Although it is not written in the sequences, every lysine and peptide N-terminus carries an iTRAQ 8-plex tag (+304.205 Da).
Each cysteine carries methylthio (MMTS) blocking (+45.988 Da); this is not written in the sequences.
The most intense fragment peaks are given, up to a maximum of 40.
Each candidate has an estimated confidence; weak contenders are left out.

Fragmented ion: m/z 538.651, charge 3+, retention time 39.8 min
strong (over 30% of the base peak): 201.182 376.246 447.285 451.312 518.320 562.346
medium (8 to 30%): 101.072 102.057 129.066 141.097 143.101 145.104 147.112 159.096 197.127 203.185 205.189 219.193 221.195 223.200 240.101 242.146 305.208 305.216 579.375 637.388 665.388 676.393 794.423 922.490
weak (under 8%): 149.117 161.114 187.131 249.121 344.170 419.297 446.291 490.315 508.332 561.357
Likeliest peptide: AAAFEQLQK, very strong
Modified residues: only the fixed ones
Molecular formula: C59[13C]14H120N18[15N]2O20
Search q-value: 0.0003
Protein match: Mitochondrial import receptor subunit TOM70 (TOMM70, O94826)
Location: 160-168
Precursor neutral mass: 1612.931 Da
Residues the ladder does not order: none
Fragment annotation: 101.072 [imm(Q)], 242.146 [int(QL)], 305.208 [whole tag], 376.246 [b_1], 419.297 [a_2], 447.285 [b_2], 451.312 [y_1], 518.320 [b_3], 562.346 [y_2-NH3], 579.375 [y_2], 637.388 [a_4], 665.388 [b_4], 794.423 [b_5], 922.490 [b_6]

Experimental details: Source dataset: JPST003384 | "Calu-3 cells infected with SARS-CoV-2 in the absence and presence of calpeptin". The biological source of the sample is Homo sapiens. Conditions of this sample: strain: Calu-3; material: cells. Enzyme: trypsin. Mass spectrometer: TripleTOF 5600.